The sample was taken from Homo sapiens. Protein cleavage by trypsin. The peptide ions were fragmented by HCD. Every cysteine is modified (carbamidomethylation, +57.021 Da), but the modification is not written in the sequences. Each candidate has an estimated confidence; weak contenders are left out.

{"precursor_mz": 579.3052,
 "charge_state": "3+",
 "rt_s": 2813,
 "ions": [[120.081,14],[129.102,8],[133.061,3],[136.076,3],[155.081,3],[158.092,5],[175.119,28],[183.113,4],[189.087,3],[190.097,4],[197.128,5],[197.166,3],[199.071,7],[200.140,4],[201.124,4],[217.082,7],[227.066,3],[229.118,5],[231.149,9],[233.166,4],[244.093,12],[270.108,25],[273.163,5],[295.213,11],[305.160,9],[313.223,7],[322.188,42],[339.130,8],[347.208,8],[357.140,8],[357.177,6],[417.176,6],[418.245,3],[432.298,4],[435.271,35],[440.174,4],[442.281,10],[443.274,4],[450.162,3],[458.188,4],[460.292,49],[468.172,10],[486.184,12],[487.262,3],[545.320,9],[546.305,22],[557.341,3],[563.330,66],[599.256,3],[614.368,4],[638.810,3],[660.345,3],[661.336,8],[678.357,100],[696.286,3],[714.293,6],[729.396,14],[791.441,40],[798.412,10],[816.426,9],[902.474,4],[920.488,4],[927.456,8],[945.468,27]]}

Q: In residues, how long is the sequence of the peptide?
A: Number of residues: 15.

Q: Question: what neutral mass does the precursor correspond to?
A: The calculation (m/z − 1.00728) × 3 returns 1734.894 Da.

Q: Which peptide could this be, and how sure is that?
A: {"KALFPGDSEIDQLFR": 0.99}

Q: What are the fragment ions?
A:
* 120.081 = immonium F
* 155.081 = internal PG
* 158.092 = y1-NH3
* 175.119 = y1
* 183.113 = b2-NH3
* 189.087 = internal SE-CO
* 199.071 = internal SE-H2O
* 200.140 = b2
* 201.124 = internal ID-CO
* 217.082 = internal SE
* 229.118 = internal ID
* 244.093 = internal DQ
* 270.108 = internal PGD
* 295.213 = b3-H2O
* 305.160 = y2-NH3
* 313.223 = b3
* 322.188 = y2
* 357.140 = internal PGDS
* 357.177 = internal IDQ
* 417.176 = internal FPGD
* 418.245 = y3-NH3
* 432.298 = a4
* 435.271 = y3
* 442.281 = b4-H2O
* 460.292 = b4
* 486.184 = internal PGDSE
* 545.320 = y4-H2O
* 546.305 = y4-NH3
* 557.341 = b5
* 563.330 = y4
* 614.368 = b6
* 638.810 = y11++
* 660.345 = y5-H2O
* 661.336 = y5-NH3
* 678.357 = y5
* 729.396 = b7
* 791.441 = y6
* 798.412 = b8-H2O
* 816.426 = b8
* 902.474 = y7-H2O
* 920.488 = y7
* 927.456 = b9-H2O
* 945.468 = b9

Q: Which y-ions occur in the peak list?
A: y1, y2, y3, y4, y5, y6, y7 and y11.

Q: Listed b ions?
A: b2, b3, b4, b5, b6, b7, b8 and b9.

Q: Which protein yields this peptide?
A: Cyclin-dependent kinase 3 (CDK3, Q00526), residues 200 to 214.

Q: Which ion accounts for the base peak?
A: m/z 678.357 = y5; the last 5 residues (DQLFR), charge 1+.